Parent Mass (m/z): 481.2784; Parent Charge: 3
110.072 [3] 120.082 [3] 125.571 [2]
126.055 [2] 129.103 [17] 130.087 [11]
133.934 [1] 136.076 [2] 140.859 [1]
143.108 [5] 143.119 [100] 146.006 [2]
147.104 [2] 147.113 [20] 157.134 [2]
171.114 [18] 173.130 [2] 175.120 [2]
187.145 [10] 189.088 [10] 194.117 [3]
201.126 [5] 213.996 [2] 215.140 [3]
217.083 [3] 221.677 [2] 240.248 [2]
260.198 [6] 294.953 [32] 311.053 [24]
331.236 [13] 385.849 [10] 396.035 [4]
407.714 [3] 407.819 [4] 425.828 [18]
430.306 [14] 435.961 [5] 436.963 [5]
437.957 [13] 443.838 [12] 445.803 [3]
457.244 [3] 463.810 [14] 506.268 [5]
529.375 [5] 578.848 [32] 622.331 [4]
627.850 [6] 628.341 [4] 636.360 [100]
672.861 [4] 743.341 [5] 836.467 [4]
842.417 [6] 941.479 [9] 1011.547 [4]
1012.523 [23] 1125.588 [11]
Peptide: GIDNRTQQVVAIK
Confidence: 0.99
Runners-up: none
Modifications: none; Calculated mass: 1440.8049 Da; Intensity explained: 58%; From protein: Serine/threonine-protein kinase 26 (STK26, Q9P289); Protein positions: 41-53; Neutral mass: 1440.813 Da; Order not shown by the fragments: G1-I2, N4-Q8
Fragment annotation:
110.072 [3](unassigned) 120.082 [3](unassigned) 125.571 [2](unassigned)
126.055 [2](unassigned) 129.103 [17](y1-H2O) 130.087 [11](y1-NH3)
133.934 [1](unassigned) 136.076 [2](unassigned) 140.859 [1](unassigned)
143.108 [5](unassigned) 143.119 [100](a2) 146.006 [2](unassigned)
147.104 [2](unassigned) 147.113 [20](y1) 157.134 [2](unassigned)
171.114 [18](b2) 173.130 [2](unassigned) 175.120 [2](unassigned)
187.145 [10](unassigned) 189.088 [10](unassigned) 194.117 [3](unassigned)
201.126 [5](unassigned) 213.996 [2](unassigned) 215.140 [3](unassigned)
217.083 [3](unassigned) 221.677 [2](unassigned) 240.248 [2](unassigned)
260.198 [6](y2) 294.953 [32](unassigned) 311.053 [24](unassigned)
331.236 [13](y3) 385.849 [10](unassigned) 396.035 [4](unassigned)
407.714 [3](unassigned) 407.819 [4](unassigned) 425.828 [18](unassigned)
430.306 [14](y4) 435.961 [5](unassigned) 436.963 [5](unassigned)
437.957 [13](unassigned) 443.838 [12](unassigned) 445.803 [3](unassigned)
457.244 [3](internal-TQQV) 463.810 [14](unassigned) 506.268 [5](unassigned)
529.375 [5](y5) 578.848 [32](y10(2+)) 622.331 [4](unassigned)
627.850 [6](y11-NH3(2+)) 628.341 [4](unassigned) 636.360 [100](y11(2+))
672.861 [4](unassigned) 743.341 [5](unassigned) 836.467 [4](unassigned)
842.417 [6](unassigned) 941.479 [9](unassigned) 1011.547 [4](unassigned)
1012.523 [23](b9) 1125.588 [11](unassigned)

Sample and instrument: The sample was obtained from Homo sapiens. Digestion: trypsin. Note that fragmentation was by HCD.